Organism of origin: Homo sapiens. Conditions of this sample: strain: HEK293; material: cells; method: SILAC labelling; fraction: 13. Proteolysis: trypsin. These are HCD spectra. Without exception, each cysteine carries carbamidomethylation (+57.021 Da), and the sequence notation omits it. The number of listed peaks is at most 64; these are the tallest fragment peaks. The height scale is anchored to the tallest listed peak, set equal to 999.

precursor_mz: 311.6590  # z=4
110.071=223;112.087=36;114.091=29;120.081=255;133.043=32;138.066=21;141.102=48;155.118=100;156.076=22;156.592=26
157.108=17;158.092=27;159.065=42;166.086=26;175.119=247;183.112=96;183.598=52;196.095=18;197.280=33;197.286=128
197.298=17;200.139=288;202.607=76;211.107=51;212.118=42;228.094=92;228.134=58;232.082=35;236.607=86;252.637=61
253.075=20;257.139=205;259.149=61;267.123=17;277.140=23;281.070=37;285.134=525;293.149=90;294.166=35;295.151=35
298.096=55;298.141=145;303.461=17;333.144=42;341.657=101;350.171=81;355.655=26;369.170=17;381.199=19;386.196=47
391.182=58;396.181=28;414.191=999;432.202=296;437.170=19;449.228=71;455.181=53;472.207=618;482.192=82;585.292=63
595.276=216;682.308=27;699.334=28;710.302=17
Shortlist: {"HFFINICHR": 0.99}
Modified residues: only the fixed ones | Monoisotopic mass: 1242.6080 Da | Mass error: -0.9 ppm | Intensity explained: 72% | From protein: Cation-independent mannose-6-phosphate receptor (IGF2R, P11717) | Protein positions: 513-521 | Order taken from the database: H1-F2
Assigned peaks:
110.071=223 "imm. H";112.087=36 "imm. R-NH3";114.091=29 "unknown";120.081=255 "imm. F";133.043=32 "imm. C(cam)";138.066=21 "unknown";141.102=48 "unknown";155.118=100 "unknown";156.076=22 "unknown";156.592=26 "y_2^2"
157.108=17 "y_1-H2O";158.092=27 "y_1-NH3";159.065=42 "unknown";166.086=26 "unknown";175.119=247 "y_1";183.112=96 "unknown";183.598=52 "unknown";196.095=18 "unknown";197.280=33 "unknown";197.286=128 "unknown"
197.298=17 "unknown";200.139=288 "int IN-CO";202.607=76 "unknown";211.107=51 "unknown";212.118=42 "unknown";228.094=92 "y_3-NH3^2";228.134=58 "int IN";232.082=35 "unknown";236.607=86 "y_3^2";252.637=61 "unknown"
253.075=20 "unknown";257.139=205 "a_2";259.149=61 "unknown";267.123=17 "b_2-H2O";277.140=23 "unknown";281.070=37 "unknown";285.134=525 "b_2";293.149=90 "y_4^2";294.166=35 "y_2-H2O";295.151=35 "y_2-NH3"
298.096=55 "int CH";298.141=145 "unknown";303.461=17 "unknown";333.144=42 "unknown";341.657=101 "y_5-NH3^2";350.171=81 "y_5^2";355.655=26 "unknown";369.170=17 "unknown";381.199=19 "unknown";386.196=47 "unknown"
391.182=58 "unknown";396.181=28 "unknown";414.191=999 "b_3-H2O";432.202=296 "b_3";437.170=19 "unknown";449.228=71 "unknown";455.181=53 "y_3-NH3";472.207=618 "y_3";482.192=82 "unknown";585.292=63 "y_4"
595.276=216 "unknown";682.308=27 "y_5-NH3";699.334=28 "y_5";710.302=17 "unknown"